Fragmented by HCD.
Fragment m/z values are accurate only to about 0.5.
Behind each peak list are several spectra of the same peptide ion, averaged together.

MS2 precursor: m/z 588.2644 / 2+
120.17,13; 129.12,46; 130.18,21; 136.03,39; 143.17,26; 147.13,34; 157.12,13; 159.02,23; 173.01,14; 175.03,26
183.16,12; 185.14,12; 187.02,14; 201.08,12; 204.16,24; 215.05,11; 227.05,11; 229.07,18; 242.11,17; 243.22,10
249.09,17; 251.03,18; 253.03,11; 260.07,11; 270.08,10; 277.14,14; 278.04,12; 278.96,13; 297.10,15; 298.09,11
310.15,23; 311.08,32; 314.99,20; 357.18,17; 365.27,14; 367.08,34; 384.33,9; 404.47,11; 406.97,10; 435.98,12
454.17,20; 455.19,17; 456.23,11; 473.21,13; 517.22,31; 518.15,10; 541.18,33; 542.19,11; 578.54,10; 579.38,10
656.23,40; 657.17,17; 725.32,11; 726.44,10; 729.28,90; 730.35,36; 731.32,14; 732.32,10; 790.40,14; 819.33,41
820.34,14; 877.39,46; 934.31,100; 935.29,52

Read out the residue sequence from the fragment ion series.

For precursor m/z 588.2644 and charge 2+: neutral mass 1174.514 Da.

With water plus a proton (19.018) as the starting point, the y ladder from the C-terminus reads:
y1 147.13: +128.11 = K/Q
y2 204.16: +57.03 = G
y3 367.08: +162.92 = Y
y4 454.17: +87.09 = S
y5 541.18: +87.01 = S
y6 656.23: +115.05 = D
y7 819.33: +163.10 = Y
y8 934.31: +114.98 = D
Taking the last y ion from MH+ leaves 241.21 = maybe K/Q + L/I; order not shown

Here is the b series, read from the N-terminus and starting from a proton (1.007):
b 129.12: +128.11 = maybe K/Q, or A + G; order not shown
b 242.11: +112.99 = L/I
b 357.18: +115.07 = D

Combined: <128.11>LDYDSSYG(K/Q). These steps give only the mass of each gap. L is written for L/I.

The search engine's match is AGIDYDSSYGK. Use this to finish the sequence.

128.11: AG, 128.059 by calculation
Calculated mass 1174.514 Da; observed 1174.514 Da.

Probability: 0.99
Fragment matches: 129.12 = b2, 136.03 = Imm-Y, 147.13 = y1, 187.02 = y2-NH3, 204.16 = y2, 242.11 = b3, 357.18 = b4, 367.08 = y3, 454.17 = y4, 541.18 = y5, 542.19 = y5 iso1, 579.38 = parent-H2O 2+, 656.23 = y6, 657.17 = y6 iso1, 819.33 = y7, 820.34 = y7 iso1, 934.31 = y8, 935.29 = y8 iso1